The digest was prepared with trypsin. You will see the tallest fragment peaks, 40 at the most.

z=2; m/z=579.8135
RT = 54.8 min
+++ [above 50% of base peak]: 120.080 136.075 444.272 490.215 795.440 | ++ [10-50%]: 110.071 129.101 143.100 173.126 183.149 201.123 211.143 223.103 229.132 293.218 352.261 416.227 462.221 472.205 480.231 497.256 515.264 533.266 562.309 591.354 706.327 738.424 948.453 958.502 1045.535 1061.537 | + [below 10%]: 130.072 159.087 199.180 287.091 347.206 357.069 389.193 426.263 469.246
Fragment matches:
136.075  immonium Y
795.440  y7+
120.080  immonium F
958.502  y8+
1045.535  y9+
173.126  a2+
129.101  y1-H2O+
201.123  b2+
591.354  y5+
738.424  y6+
Suggested sequence: LSYGFFPSLK - very high, 99%
Formula: C58H83N11O14; Bond coverage: 5 of 9; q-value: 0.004; Observed mass: 1157.612 Da; Order not shown by the fragments: F6-K10